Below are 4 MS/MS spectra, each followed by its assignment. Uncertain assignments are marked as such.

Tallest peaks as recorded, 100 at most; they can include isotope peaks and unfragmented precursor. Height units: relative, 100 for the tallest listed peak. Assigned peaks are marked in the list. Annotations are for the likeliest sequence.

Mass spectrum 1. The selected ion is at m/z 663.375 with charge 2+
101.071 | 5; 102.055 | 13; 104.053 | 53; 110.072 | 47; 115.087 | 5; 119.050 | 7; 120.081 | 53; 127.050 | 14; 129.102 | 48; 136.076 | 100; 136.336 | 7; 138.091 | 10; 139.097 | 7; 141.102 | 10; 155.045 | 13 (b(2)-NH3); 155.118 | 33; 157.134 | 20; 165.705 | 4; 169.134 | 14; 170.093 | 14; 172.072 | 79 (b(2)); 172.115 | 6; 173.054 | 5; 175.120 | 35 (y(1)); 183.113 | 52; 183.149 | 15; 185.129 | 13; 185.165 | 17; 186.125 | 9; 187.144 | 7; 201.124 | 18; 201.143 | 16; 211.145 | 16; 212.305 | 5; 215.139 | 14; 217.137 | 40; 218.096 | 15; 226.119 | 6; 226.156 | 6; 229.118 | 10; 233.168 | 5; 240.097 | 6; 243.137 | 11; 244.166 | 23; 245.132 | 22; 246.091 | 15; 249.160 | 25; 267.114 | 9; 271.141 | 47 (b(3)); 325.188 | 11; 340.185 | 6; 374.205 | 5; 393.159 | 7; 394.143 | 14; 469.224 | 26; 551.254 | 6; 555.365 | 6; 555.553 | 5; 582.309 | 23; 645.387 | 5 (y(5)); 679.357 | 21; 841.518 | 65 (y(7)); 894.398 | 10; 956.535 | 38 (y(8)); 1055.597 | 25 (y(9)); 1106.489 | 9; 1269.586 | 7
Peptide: GNVVDPVTLIE[+14.0157]R, 0.85
Bonds covered: 6 of 11
Measured neutral mass: 1324.735 Da
Stretches of unproven order: G1-N2, P6-V7, T8-E11

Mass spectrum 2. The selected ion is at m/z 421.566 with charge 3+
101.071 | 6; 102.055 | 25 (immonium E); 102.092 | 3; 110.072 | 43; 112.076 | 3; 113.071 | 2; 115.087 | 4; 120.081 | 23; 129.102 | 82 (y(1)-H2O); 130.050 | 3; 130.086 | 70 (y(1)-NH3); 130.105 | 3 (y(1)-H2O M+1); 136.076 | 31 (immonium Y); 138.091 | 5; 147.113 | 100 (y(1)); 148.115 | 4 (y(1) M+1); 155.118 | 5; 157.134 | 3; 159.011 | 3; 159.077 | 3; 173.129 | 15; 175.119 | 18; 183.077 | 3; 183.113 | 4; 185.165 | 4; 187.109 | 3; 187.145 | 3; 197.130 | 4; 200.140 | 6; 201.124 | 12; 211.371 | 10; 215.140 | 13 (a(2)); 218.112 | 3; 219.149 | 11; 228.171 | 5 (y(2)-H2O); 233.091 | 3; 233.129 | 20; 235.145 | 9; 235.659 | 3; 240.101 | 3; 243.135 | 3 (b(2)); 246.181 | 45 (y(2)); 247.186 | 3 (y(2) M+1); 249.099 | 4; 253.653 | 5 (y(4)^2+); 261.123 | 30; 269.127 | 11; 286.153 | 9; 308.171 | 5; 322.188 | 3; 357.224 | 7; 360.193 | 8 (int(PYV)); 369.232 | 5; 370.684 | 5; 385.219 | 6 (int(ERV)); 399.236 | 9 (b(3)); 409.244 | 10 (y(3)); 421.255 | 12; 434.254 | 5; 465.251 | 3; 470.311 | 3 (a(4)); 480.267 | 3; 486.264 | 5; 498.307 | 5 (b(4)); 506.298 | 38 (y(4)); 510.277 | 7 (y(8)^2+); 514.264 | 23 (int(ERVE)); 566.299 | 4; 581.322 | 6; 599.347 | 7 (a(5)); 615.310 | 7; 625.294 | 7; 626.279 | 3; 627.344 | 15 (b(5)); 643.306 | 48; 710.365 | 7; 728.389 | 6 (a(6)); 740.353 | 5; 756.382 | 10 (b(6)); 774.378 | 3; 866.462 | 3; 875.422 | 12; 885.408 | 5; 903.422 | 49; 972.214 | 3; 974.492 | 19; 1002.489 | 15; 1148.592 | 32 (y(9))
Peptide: IERVEEPYVK via the M+1 peak, 0.99
Bonds covered: 9 of 9
Measured neutral mass: 1261.676 Da (M+1 peak)
Stretches of unproven order: none

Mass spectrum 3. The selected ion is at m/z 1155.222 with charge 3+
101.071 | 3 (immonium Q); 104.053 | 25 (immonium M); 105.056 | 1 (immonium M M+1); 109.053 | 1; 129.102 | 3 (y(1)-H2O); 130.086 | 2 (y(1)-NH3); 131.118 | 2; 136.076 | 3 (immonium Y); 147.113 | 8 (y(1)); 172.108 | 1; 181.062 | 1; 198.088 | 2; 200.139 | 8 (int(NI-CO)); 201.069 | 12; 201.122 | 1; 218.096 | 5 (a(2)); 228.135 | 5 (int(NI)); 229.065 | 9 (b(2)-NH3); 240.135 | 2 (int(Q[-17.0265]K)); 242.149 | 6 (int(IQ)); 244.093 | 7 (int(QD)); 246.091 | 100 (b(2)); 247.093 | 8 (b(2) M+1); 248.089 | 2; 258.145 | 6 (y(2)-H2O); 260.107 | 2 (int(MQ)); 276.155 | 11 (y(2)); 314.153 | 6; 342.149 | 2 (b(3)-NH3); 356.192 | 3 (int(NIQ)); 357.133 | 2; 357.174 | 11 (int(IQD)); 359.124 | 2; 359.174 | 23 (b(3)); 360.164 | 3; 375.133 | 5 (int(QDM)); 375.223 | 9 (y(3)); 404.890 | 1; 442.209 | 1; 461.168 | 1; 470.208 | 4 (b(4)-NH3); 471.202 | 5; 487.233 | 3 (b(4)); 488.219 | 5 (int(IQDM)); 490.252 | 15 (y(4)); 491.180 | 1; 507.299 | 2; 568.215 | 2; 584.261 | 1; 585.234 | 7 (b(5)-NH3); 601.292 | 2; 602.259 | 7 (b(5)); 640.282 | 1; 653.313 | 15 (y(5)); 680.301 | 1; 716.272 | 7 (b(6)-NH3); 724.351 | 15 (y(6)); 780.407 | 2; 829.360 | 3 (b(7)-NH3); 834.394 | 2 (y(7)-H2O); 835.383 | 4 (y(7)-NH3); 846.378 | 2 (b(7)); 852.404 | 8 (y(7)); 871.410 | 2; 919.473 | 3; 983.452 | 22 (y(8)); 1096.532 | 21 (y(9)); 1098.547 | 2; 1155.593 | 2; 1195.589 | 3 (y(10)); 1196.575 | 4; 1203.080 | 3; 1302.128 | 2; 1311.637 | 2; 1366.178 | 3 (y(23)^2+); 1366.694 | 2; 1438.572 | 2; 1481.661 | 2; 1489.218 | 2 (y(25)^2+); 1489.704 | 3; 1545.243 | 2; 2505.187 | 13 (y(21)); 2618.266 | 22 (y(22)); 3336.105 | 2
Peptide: MNIQDMILTLQ[-17.0265]KHWSSQGC[+71.0371]VLMQAYDVEK, 0.15; MNIQDMILTLQKHWSSQ[-17.0265]GC[+71.0371]VLMQAYDVEK, 0.15
Positional isomers that this scan does not fully resolve.
Measured neutral mass: 3462.644 Da

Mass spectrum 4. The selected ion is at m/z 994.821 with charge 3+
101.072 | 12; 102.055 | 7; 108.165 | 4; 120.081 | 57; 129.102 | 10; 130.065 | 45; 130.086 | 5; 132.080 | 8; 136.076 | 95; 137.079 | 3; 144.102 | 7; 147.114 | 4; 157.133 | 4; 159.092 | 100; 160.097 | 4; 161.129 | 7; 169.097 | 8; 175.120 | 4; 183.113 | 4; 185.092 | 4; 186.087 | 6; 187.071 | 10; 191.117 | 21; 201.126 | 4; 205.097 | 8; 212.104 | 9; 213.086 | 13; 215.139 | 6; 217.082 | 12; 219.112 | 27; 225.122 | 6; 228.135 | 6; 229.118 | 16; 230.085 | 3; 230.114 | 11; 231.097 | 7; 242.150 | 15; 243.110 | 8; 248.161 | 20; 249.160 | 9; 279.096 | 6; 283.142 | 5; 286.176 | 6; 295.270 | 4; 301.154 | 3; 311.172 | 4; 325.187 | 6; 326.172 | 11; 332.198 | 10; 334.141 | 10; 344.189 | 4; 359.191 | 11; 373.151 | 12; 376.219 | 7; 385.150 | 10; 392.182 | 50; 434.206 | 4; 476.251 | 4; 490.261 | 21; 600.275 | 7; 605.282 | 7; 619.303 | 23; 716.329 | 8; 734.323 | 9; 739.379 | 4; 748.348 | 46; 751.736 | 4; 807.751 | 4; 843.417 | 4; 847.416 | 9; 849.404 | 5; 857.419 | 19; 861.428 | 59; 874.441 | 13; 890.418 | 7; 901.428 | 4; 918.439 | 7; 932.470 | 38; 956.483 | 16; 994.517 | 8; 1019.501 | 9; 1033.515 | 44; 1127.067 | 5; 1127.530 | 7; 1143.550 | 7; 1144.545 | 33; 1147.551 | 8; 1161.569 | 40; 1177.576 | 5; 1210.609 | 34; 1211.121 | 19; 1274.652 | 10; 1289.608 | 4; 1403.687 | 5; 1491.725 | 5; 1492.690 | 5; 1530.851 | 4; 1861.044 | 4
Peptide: none found
Measured neutral mass: 2981.441 Da

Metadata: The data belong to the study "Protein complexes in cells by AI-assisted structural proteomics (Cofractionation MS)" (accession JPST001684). The sample was sourced from Bacillus subtilis subsp. subtilis str. 168. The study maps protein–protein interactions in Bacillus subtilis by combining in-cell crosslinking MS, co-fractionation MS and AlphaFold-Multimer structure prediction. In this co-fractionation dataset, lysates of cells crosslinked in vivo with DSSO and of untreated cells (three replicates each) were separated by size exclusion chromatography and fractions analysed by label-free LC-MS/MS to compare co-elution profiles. Protease: trypsin. Acquisition instrument: Q Exactive.